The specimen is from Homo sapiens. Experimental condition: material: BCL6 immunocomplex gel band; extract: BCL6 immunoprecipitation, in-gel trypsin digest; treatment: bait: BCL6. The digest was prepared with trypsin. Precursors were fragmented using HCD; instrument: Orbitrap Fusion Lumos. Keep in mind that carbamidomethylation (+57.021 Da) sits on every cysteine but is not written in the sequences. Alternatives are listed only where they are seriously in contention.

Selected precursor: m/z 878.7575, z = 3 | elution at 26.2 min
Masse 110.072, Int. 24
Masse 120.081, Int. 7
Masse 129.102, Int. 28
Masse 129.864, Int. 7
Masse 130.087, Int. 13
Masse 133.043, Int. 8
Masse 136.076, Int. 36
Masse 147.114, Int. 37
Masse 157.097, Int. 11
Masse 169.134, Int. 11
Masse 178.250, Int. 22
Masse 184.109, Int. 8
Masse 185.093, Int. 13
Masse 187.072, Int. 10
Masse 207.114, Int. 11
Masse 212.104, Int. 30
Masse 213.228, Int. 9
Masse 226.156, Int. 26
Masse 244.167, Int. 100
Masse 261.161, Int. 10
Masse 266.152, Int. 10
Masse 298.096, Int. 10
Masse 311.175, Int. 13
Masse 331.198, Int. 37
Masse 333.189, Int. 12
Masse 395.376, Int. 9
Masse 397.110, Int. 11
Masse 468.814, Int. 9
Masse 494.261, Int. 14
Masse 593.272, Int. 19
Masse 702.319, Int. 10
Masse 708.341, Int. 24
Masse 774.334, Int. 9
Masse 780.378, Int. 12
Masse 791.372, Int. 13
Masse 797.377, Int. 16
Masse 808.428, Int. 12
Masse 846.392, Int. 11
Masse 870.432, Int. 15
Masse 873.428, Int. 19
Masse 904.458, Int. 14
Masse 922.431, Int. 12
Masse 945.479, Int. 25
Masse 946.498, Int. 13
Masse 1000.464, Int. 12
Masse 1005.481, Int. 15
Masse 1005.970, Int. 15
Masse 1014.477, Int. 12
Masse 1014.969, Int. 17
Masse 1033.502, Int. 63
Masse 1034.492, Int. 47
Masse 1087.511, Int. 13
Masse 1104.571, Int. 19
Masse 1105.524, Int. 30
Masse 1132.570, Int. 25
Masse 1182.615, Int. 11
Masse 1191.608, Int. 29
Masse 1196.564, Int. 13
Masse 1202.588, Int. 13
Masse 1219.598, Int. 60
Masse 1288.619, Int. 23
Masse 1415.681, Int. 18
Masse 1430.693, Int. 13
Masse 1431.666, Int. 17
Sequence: GEYSRPTLEVSPNVCHSNIYSPK - confident
Modifications: only the fixed ones | Molecular formula: C114H176N32O38S | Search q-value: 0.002 | Observed mass: 2633.251 Da
Ions assigned: {"y2": 244.17, "b9": 1033.50, "b11": 1219.60, "y3": 331.20, "y1": 147.11, "imm. Y": 136.08, "y9": 1105.52, "int. PN": 212.10, "a11": 1191.61, "y1-H2O": 129.10, "y2-H2O": 226.16, "y8": 945.48, "b10": 1132.57, "imm. H": 110.07, "y12++": 708.34, "b5": 593.27, "a10": 1104.57, "y12": 1415.68, "b18-H2O++": 1005.48, "b18-NH3++": 1005.97, "b8": 904.46, "y4": 494.26, "int. PNV": 311.18, "b7": 791.37, "y1-NH3": 130.09, "y9-H2O": 1087.51, "int. SP": 185.09, "b13": 1430.69, "b11-NH3": 1202.59, "y7": 808.43, "b18++": 1014.48, "y3-H2O++": 157.10, "b2": 187.07, "int. CH": 298.10, "b7-NH3": 774.33, "imm. C(cam)": 133.04, "int. PN-CO": 184.11}